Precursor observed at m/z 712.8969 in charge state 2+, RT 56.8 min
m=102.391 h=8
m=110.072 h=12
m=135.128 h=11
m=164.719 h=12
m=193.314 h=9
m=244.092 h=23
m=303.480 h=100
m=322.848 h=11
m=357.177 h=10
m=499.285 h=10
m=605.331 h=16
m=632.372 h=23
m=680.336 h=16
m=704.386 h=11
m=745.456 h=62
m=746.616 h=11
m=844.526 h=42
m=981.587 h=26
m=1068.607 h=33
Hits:
1) NELSHVISALVSR 99%
Mods: none
Elemental formula: C61H105N19O20
Calculated mass: 1423.7783 Da
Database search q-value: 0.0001
Protein match: Protein transport protein Sec31A (Sec31, A0A0B4LEZ1)
Fragment ions: 110.072 immonium H | 244.092 b2 | 357.177 b3 | 632.372 y6 | 680.336 b6 | 704.386 prec-NH3^2 | 745.456 y7 | 844.526 y8 | 981.587 y9 | 1068.607 y10

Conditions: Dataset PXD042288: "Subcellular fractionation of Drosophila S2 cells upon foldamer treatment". The sample originates from Drosophila melanogaster. Conditions of this sample: material: cultured cells; medium: Schneider's Drosophila medium; time: 48 h. Digestion was done with trypsin. Which instrument and fragmentation? Q Exactive HF and HCD.